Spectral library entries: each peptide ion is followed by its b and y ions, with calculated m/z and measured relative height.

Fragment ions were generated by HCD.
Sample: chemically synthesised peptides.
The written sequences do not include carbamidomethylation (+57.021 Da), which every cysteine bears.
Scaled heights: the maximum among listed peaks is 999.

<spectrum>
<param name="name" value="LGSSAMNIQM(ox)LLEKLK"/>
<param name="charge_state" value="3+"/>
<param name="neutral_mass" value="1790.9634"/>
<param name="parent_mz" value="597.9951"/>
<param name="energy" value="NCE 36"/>
<productMz>147.113 171.113 258.145 260.197 388.292 416.214 509.802 517.334 566.344 623.365 630.419 661.297 688.886 724.404 743.503 767.920 811.436 823.436 839.947 890.538 1018.597 1131.681 1245.724 1376.764</productMz>
<intensity>450 999 380 589 659 40 70 669 150 280 679 140 260 140 559 150 50 50 170 559 689 270 440 50</intensity>
<assignment>"y1" "b2" "b3" "y2" "y3" "b5" "y8(2+)" "y4" "y9(2+)" "y10(2+)" "y5" "b7" "y11(2+)" "y12(2+)" "y6" "y13(2+)" "y14(2+)" "b15(2+)" "y15(2+)" "y7" "y8" "y9" "y10" "y11"</assignment>
</spectrum>

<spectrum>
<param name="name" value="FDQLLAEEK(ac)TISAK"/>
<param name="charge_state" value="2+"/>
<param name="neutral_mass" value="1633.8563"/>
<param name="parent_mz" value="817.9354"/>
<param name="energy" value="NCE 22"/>
<productMz>147.113 218.150 263.103 305.182 391.161 418.266 504.245 519.314 617.329 622.858 686.888 688.366 689.419 818.462 946.452 947.504 1018.542 1116.557 1131.626 1217.605 1244.710 1330.689 1372.768 1417.721</productMz>
<intensity>60 100 40 330 340 100 340 130 370 10 140 190 120 639 60 450 999 70 509 50 150 40 20 30</intensity>
<assignment>"y1" "y2" "b2" "y3" "b3" "y4" "b4" "y5" "b5" "y11(2+)" "y12(2+)" "b6" "y6" "y7" "b8" "y8" "y9" "b9" "y10" "b10" "y11" "b11" "y12" "b12"</assignment>
</spectrum>

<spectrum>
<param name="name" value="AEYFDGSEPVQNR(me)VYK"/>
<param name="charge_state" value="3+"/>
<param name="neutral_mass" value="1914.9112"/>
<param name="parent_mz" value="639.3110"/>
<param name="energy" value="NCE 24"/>
<productMz>201.087 310.176 364.150 509.296 511.219 573.817 617.333 626.246 645.844 703.357 776.891 858.423 922.944 1017.584</productMz>
<intensity>270 10 110 60 20 20 40 20 270 689 719 999 30 40</intensity>
<assignment>"b2" "y2" "b3" "y8(2+)" "b4" "y9(2+)" "y10(2+)" "b5" "y11(2+)" "y12(2+)" "y13(2+)" "y14(2+)" "y15(2+)" "y8"</assignment>
</spectrum>

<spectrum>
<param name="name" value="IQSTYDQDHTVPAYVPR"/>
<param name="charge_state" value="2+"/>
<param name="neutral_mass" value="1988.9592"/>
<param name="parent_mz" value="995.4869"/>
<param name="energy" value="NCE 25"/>
<productMz>175.119 242.150 272.172 371.240 534.303 593.293 605.341 641.831 699.344 702.393 708.320 780.876 801.462 831.400 836.378 874.916 902.509 938.945 951.405 1039.568 1088.464 1154.595 1189.512 1282.654 1288.580 1397.681 1560.744 1619.734 1718.802 1748.824</productMz>
<intensity>30 90 240 130 50 30 20 40 30 999 70 50 150 70 20 310 120 60 60 170 100 70 170 70 450 60 50 40 80 60</intensity>
<assignment>"y1" "b2" "y2" "y3" "y4" "b5" "y5" "y11(2+)" "y12(2+)" "y6" "b6" "y13(2+)" "y7" "y14(2+)" "b7" "y15(2+)" "y8" "y16(2+)" "b8" "y9" "b9" "y10" "b10" "y11" "b11" "y12" "y13" "b14" "b15" "y15"</assignment>
</spectrum>

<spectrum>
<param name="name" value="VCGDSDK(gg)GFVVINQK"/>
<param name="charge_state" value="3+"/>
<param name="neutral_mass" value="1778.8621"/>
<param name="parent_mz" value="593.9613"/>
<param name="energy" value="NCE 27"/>
<productMz>147.113 260.106 275.171 301.187 350.721 389.214 432.155 502.298 540.724 573.835 590.259 601.367 634.214 674.865 700.435 732.378 753.356 760.889 840.904 847.504 876.352 904.525 933.373 1080.442 1179.510</productMz>
<intensity>250 390 110 30 40 290 60 559 160 150 150 999 120 120 649 100 50 559 579 190 70 440 120 140 90</intensity>
<assignment>"y1" "b2" "y2" "y5(2+)" "y6(2+)" "y3" "b4" "y4" "b9(2+)" "y9(2+)" "b10(2+)" "y5" "b6" "y11(2+)" "y6" "y12(2+)" "b13(2+)" "y13(2+)" "y14(2+)" "y7" "b7" "y8" "b8" "b9" "b10"</assignment>
</spectrum>

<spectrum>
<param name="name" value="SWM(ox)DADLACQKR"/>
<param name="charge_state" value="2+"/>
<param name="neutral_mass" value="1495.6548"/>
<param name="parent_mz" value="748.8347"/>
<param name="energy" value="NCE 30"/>
<productMz>175.119 274.119 303.214 421.154 431.272 481.248 536.181 538.761 591.303 607.218 612.279 662.340 705.319 722.245 775.424 890.451 961.488 1076.515 1223.551</productMz>
<intensity>400 629 80 150 50 170 80 60 410 50 999 619 210 90 769 839 549 879 450</intensity>
<assignment>"y1" "b2" "y2" "b3" "y3" "y8(2+)" "b4" "y9(2+)" "y4" "b5" "y10(2+)" "y5" "y11(2+)" "b6" "y6" "y7" "y8" "y9" "y10"</assignment>
</spectrum>

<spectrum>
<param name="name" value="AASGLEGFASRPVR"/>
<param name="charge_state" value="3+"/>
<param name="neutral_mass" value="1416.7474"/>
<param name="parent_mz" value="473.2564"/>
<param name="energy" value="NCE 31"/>
<productMz>143.081 175.119 230.114 343.209 371.240 416.743 445.254 509.775 566.317 594.828 638.344 673.862</productMz>
<intensity>160 40 30 10 30 20 260 380 160 360 999 120</intensity>
<assignment>"b2" "y1" "b3" "y6(2+)" "y3" "y7(2+)" "y8(2+)" "y9(2+)" "y10(2+)" "y11(2+)" "y12(2+)" "y13(2+)"</assignment>
</spectrum>

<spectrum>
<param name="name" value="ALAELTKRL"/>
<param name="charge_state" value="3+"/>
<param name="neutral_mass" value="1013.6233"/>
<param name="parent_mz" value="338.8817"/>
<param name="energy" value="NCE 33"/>
<productMz>185.128 259.176 288.203 315.719 380.240 415.758 416.298 472.300 517.346 630.430 759.472 830.509</productMz>
<intensity>220 80 110 170 80 180 220 10 999 679 250 130</intensity>
<assignment>"b2" "y4(2+)" "y2" "y5(2+)" "y6(2+)" "y7(2+)" "y3" "y8(2+)" "y4" "y5" "y6" "y7"</assignment>
</spectrum>